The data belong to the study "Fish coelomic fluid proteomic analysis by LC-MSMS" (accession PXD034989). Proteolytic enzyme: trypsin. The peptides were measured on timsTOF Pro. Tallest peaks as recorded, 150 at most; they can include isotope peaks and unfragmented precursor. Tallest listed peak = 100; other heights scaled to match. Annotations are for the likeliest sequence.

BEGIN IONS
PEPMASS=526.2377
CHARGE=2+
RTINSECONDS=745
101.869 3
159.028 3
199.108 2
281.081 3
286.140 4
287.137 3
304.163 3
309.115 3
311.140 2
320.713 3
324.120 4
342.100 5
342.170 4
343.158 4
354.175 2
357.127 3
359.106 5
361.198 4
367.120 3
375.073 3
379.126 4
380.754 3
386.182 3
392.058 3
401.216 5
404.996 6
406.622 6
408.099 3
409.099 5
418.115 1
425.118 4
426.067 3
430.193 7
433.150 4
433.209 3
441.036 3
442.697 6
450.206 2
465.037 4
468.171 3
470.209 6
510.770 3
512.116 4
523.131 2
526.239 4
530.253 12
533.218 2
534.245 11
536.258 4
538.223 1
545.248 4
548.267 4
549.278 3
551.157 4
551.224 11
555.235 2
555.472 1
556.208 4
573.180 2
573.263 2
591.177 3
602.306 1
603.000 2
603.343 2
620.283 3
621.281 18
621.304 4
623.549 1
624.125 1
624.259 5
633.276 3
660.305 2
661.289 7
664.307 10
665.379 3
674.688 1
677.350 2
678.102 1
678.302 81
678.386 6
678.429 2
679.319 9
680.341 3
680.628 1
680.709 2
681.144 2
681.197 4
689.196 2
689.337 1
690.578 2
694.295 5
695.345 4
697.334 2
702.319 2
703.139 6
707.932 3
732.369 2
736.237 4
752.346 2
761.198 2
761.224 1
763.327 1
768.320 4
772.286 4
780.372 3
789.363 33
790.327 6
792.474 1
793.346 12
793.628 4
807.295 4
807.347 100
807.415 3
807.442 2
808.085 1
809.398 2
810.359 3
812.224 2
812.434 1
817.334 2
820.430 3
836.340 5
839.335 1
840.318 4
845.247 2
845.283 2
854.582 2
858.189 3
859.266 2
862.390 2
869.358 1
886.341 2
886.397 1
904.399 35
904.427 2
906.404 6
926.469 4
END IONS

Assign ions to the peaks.
304.16 is y2 +ER, 433.21 is y3 +E, 534.25 is y4 +T, 621.28 is y5 +S, 311.14 is y5 2+, 678.30 is y6 +G, 807.35 is y7 +E, 904.40 is y8 +P, 287.14 is y2-NH3, 660.31 is y6-H2O, 661.29 is y6-NH3, 790.33 is y7-NH3, 886.40 is y8-H2O, 526.24 is parent 2+

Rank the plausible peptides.
1. FPEGSTEER: secure

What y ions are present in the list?
y2, y3, y4, y5, y6, y7 and y8.